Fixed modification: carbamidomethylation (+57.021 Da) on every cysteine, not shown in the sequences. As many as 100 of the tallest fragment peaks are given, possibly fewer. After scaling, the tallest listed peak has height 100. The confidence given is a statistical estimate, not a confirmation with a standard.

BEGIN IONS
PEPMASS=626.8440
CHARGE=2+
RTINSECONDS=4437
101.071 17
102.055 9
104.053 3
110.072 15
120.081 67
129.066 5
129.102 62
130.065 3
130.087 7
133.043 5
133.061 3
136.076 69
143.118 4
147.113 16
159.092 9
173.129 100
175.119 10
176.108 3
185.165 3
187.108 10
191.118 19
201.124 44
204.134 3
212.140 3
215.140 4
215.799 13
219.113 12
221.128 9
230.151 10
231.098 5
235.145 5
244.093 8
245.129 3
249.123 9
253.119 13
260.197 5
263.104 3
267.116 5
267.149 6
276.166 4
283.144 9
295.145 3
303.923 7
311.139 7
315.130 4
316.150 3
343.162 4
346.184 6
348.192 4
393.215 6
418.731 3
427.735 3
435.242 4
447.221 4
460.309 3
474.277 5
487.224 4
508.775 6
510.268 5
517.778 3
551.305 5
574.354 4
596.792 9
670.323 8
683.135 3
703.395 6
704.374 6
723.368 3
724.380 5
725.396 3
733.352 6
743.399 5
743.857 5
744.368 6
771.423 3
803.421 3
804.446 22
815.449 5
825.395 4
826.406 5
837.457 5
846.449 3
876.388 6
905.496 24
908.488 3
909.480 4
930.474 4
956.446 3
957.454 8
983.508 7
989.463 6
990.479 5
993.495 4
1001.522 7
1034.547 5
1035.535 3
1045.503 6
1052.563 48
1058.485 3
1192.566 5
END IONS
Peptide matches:
1) TVFTTENSILK - secure, 99%
Mods: none; Precursor error: +1.9 ppm; Share of listed intensity explained: 45%; Cleavages seen: 8 of 10; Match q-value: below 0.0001; From protein: CTP synthase 2 (Ctps2, P70303); Location: 455-465; Species: Mus musculus; Precursor neutral mass: 1251.673 Da; Residues whose order the peaks leave open: T1-V2, S8-I9
What each peak is: 102.055 immonium E, 120.081 immonium F, 129.102 y1-H2O, 130.087 y1-NH3, 147.113 y1, 173.129 a2, 201.124 b2, 260.197 y2, 348.192 b3, 460.309 y4, 517.778 y9-H2O(2+), 574.354 y5, 703.395 y6, 804.446 y7, 905.496 y8, 993.495 b9, 1034.547 y9-H2O, 1035.535 y9-NH3, 1052.563 y9

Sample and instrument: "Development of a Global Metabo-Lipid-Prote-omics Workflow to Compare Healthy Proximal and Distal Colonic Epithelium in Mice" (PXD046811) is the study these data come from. The specimen is from Mus musculus. Recorded for this sample: genotype: wild type; health: healthy. Cleavage enzyme: trypsin. Measured on Q Exactive HF-X (HCD).